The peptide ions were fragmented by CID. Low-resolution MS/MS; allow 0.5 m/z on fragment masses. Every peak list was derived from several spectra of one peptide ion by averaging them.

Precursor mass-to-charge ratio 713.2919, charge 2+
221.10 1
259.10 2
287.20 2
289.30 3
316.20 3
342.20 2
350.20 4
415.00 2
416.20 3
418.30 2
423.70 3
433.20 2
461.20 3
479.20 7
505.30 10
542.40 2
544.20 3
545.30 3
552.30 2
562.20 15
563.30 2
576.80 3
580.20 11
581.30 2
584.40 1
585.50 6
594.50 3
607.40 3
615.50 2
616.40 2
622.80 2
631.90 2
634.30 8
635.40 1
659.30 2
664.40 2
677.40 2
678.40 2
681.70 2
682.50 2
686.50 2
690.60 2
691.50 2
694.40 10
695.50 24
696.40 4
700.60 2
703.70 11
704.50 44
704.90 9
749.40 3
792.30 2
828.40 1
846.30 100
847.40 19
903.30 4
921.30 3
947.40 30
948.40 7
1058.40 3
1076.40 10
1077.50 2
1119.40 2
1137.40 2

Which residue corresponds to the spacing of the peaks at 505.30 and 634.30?
For a gap of 129.00, the match is glutamate (E), with residue mass 129.04.

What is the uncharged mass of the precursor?
With 1.00728 as the proton mass, (m/z − 1.00728) × 2 = 1424.569 Da.

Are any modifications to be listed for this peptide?
Modifications to report: none.

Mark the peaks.
289.30 = y2 +NR, 505.30 = y4 +SE, 634.30 = y5 +E, 749.40 = y6 +D, 846.30 = y7 +P, 423.70 = y7^2, 947.40 = y8 +T, 1076.40 = y9 +E, 350.20 = b3 +YGE, 479.20 = b4 +E, 580.20 = b5 +T, 677.40 = b6 +P, 792.30 = b7 +D, 921.30 = b8 +E, 1137.40 = b10 +SE, 1058.40 = y9-H2O, 461.20 = b4-H2O, 562.20 = b5-H2O, 659.30 = b6-H2O, 903.30 = b8-H2O, 1119.40 = b10-H2O, 704.50 = precursor-H2O^2, 563.30 = b5-H2O isotope, 581.30 = b5 isotope, 635.40 = y5 isotope, 847.40 = y7 isotope, 948.40 = y8 isotope, 1077.50 = y9 isotope

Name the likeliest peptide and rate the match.
YGEETPDESENR (0.99)

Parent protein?
SPARC-like protein 1 (Sparcl1, P24054), residues 358 to 369.